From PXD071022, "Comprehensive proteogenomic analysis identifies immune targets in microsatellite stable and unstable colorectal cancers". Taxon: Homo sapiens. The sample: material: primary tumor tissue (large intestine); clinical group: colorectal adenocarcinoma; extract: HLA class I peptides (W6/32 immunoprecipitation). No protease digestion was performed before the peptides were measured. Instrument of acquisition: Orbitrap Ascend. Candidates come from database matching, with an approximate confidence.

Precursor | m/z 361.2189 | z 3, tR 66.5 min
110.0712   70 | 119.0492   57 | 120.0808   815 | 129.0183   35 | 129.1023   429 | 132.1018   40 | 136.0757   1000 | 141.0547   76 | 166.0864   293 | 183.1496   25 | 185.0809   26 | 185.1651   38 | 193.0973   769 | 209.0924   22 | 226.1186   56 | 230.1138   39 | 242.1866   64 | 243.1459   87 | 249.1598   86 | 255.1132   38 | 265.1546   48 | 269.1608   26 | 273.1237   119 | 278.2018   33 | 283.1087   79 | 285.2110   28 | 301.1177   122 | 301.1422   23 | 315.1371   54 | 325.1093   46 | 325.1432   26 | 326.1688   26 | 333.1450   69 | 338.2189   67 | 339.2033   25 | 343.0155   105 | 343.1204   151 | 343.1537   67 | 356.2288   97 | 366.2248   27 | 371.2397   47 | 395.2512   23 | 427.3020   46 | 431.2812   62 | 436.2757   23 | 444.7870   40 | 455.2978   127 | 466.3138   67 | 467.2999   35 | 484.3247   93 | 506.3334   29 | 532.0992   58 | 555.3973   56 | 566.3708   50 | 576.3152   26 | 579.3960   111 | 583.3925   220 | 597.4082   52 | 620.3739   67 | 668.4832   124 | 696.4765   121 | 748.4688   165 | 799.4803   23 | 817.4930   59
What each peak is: y1+ at 166.09, y2+ at 265.15, y4+ at 506.33, y5+ at 620.37, y6+ at 748.47, y7++ at 431.28, b5+ at 576.32, b7+ at 817.49, y6-NH3++ at 366.22, b7-H2O+ at 799.48, a2+ at 193.10, internal IK at 242.19, internal KN at 243.15, internal IKN at 356.23, internal KNK at 371.24, internal NKLV at 455.30, internal IKNK at 484.32, imm F at 120.08, imm Y at 136.08
Best match: GYIKNKLVF, probability 0.99
Modifications: none
Share of listed intensity explained: 55%
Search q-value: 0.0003
Protein match: Dolichyl-diphosphooligosaccharide--protein glycosyltransferase subunit STT3B (STT3B, Q8TCJ2)
Location: 807-815
Protein's organism: Homo sapiens
Neutral mass: 1080.635 Da
Residues whose order the peaks leave open: G1-Y2, K6-L7